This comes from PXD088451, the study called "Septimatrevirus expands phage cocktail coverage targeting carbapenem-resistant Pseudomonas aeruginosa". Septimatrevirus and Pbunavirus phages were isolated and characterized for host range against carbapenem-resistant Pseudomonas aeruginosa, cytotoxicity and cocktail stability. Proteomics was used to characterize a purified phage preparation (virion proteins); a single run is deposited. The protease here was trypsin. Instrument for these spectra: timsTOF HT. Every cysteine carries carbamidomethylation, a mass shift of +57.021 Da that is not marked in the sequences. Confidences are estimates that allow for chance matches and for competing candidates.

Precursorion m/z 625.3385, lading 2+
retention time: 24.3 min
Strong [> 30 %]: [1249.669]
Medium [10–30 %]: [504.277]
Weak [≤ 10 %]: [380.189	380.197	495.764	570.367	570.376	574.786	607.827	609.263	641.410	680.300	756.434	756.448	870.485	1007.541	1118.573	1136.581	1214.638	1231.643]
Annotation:
| m/z | ion |
|---|---|
| 380.19 | b3 |
| 495.76 | y9-NH3^2 |
| 504.28 | y9^2 |
| 570.38 | y5 |
| 609.26 | b5 |
| 641.41 | y6 |
| 680.30 | b6 |
| 756.43 | y7 |
| 870.49 | y8 |
| 1007.54 | y9 |
| 1118.57 | y10-H2O |
| 1136.58 | y10 |
| 1249.67 | precursor |
Putative IDs:
1. IEHNDAPGLKR - 99%
Modified residues: none | Theoretical neutral mass: 1248.6575 Da | Mass error: +4.0 ppm | Cleavages seen: 6 of 10 | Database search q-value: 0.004 | Protein match: Uncharacterized protein (A0A6M4B9T0) | Neutral mass: 1248.662 Da | Order taken from the database: P7-R11